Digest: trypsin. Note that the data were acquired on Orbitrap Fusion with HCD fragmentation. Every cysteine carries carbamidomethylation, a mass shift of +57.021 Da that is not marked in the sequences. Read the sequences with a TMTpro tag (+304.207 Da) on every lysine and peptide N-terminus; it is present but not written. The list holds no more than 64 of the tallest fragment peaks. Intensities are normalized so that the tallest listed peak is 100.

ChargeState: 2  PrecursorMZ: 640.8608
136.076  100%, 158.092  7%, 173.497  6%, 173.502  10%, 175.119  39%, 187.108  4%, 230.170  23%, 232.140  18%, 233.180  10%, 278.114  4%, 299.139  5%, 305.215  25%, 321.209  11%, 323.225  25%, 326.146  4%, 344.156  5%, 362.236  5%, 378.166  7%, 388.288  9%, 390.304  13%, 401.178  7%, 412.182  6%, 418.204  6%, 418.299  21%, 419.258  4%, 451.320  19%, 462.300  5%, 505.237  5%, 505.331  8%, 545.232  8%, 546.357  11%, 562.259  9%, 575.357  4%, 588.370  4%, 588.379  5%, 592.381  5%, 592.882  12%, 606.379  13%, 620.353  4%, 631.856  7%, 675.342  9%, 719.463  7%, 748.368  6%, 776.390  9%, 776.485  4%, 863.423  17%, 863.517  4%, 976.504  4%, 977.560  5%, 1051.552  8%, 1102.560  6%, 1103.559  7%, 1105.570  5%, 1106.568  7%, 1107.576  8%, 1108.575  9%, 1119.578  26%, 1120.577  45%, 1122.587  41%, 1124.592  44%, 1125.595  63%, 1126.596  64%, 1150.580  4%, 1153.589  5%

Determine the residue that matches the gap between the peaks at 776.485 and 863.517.
The gap is 87.032, which matches serine (S), residue mass 87.032.

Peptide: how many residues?
Its length is 10 residues.

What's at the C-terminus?
Arginine (R).

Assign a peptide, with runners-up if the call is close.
{"LSTLGSGGER": "99%"}

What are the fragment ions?
- y1, 175.12
- y4, 418.20
- y5, 505.24
- y6, 562.26
- y7, 675.34
- y8, 776.39
- y9, 863.42
- b1, 418.30
- b2, 505.33
- b3, 606.38
- b4, 719.46
- b5, 776.49
- b6, 863.52
- b8, 977.56
- y1-NH3, 158.09
- y3-NH3, 344.16
- y4-NH3, 401.18
- y6-NH3, 545.23
- b3-H2O, 588.37
- a1, 390.30
- parent-H2O²⁺, 631.86
- cleaved tag, 305.22

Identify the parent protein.
Membrane-associated progesterone receptor component 2 (Pgrmc2, Q5XIU9), residues 10 to 19.

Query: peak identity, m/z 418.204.
Identity of m/z 418.204: y4 - the last 4 residues (GGER), charge 1+.

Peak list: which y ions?
y1, y4, y5, y6, y7, y8 and y9.